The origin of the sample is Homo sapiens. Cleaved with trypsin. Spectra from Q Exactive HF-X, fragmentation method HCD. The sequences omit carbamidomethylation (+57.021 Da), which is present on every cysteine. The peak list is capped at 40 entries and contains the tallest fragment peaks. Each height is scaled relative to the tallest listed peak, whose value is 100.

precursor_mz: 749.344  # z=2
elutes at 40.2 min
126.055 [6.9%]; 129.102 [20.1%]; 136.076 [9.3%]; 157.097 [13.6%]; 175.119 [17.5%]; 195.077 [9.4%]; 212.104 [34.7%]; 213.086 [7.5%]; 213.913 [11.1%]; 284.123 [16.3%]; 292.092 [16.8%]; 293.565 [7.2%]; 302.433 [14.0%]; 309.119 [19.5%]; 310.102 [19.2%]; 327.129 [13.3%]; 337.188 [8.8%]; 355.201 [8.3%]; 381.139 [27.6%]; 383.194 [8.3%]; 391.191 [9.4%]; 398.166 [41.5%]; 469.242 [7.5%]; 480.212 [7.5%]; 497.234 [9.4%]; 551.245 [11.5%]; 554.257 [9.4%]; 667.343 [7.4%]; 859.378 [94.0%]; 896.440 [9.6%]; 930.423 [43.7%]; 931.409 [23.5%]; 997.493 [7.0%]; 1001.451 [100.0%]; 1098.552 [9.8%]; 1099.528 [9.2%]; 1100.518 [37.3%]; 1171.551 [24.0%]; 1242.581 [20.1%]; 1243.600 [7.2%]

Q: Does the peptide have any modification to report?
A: No, nothing to report.

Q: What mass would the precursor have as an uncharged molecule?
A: In daltons, 1496.673, from (m/z − 1.00728) × 2.

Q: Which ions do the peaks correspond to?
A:
136.076  imm. Y
175.119  y1
195.077  b2-NH3
212.104  b2
213.086  internal PD
284.123  internal PDA
309.119  b3-H2O
310.102  b3-NH3
327.129  b3
381.139  b4-NH3
383.194  internal PDAV
398.166  b4
469.242  a5
480.212  b5-NH3
497.234  b5
551.245  b6-NH3
859.378  y6
930.423  y7
1001.451  y8
1100.518  y9
1171.551  y10

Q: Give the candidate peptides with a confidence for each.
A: NPDAVAAPYCYTR
Conf.: secure, 99%